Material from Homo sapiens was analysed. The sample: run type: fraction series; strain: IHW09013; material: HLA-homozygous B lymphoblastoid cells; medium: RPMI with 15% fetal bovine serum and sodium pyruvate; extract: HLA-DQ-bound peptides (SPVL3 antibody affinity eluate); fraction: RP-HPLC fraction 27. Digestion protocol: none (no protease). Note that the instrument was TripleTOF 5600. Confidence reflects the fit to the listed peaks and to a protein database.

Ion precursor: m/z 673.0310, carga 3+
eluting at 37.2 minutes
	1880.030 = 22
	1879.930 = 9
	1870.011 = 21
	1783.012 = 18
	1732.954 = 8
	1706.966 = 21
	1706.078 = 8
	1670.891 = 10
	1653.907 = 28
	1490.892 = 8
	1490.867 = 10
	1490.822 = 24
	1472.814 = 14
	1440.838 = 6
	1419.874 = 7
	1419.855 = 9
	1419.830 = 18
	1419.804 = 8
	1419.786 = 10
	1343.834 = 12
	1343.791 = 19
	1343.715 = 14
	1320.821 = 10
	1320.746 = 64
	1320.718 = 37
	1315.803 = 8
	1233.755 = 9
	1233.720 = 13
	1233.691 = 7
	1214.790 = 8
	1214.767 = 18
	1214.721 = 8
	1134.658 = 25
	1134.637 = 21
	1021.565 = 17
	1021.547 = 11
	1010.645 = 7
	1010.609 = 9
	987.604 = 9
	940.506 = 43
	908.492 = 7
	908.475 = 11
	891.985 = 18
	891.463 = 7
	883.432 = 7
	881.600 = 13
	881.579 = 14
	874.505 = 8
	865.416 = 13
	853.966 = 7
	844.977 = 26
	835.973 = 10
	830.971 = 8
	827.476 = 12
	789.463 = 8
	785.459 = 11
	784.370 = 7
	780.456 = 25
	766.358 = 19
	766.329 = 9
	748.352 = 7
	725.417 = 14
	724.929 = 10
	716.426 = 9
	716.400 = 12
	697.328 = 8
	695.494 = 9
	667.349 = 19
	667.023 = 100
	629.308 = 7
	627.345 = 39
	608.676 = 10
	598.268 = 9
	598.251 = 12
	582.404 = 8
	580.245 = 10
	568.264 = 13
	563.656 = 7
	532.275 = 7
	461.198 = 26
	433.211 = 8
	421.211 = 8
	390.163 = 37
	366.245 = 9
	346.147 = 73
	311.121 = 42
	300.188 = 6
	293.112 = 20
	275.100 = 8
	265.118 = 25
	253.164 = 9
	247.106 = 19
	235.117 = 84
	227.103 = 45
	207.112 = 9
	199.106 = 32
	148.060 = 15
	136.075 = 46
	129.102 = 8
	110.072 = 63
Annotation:
y1+	148.060
y2+	311.121
y4+	568.264
y7+	908.492
y8+	1021.565
y9+	1134.658
y10+	1233.720
y11+	1320.746
y12+	1419.830
y13+	1490.867
y14+	1653.907
y14++	827.476
y15+	1783.012
y15++	891.985
y16+	1880.030
y16++	940.506
y16+++	627.345
b2+	235.117
b5+	598.268
b6+	697.328
b7+	784.370
b8+	883.432
b13++	725.417
b14++	789.463
b15+	1706.966
b15++	853.966
b16+	1870.011
y2-H2O+	293.112
y7-NH3+	891.463
y13-H2O+	1472.814
b3-H2O+	346.147
b5-H2O+	580.245
b7-H2O+	766.358
b8-H2O+	865.416
b8-H2O++	433.211
b13-H2O++	716.400
b14-H2O++	780.456
b15-H2O++	844.977
parent-H2O+++	667.023
parent-NH3+++	667.349
PE-CO internal	199.106
PE internal	227.103
SVL internal	300.188
PEY internal	390.163
KEY internal	421.211
PEYA internal	461.198
imm. H	110.072
imm. Y	136.075
Peptide call: HPEYAVSVLLRLAKEYE (99%)
Mods: none
Molecular formula: C93H145N23O27
Theoretical neutral mass: 2016.0680 Da
Precursor error: +1.6 ppm
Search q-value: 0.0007
Protein's organism: Bos taurus
Precursor neutral mass: 2016.071 Da